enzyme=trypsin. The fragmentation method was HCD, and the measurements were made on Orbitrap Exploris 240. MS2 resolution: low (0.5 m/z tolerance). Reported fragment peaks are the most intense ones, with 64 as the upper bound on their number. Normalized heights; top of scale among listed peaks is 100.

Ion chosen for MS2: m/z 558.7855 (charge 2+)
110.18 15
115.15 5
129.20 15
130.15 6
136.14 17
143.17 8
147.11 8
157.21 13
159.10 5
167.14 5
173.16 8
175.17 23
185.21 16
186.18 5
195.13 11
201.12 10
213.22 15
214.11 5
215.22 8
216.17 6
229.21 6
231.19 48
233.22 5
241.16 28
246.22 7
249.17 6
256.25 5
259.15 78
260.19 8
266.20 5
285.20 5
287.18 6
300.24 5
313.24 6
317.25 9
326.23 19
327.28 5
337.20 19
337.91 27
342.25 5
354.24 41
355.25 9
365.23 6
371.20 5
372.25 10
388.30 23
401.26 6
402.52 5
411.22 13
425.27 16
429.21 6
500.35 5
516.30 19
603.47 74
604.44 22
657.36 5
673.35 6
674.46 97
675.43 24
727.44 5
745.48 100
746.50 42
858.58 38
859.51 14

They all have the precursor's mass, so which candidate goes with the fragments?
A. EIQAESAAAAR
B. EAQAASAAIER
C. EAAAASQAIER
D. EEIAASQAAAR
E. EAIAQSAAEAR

It's D: EEIAASQAAAR.

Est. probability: 99%
Explained peaks:
  157.21 y(1)-H2O
  175.17 y(1)
  229.21 y(2)-NH3
  231.19 a(2)
  241.16 b(2)-H2O
  246.22 y(2)
  259.15 b(2)
  300.24 y(3)-NH3
  317.25 y(3)
  337.91 y(7)^2
  354.24 b(3)-H2O
  355.25 b(3)-H2O 13C
  371.20 y(4)-NH3
  372.25 b(3)
  388.30 y(4)
  425.27 b(4)-H2O
  516.30 y(5)
  603.47 y(6)
  604.44 y(6) 13C
  657.36 y(7)-NH3
  674.46 y(7)
  675.43 y(7) 13C
  727.44 y(8)-H2O
  745.48 y(8)
  746.50 y(8) 13C
  858.58 y(9)
  859.51 y(9) 13C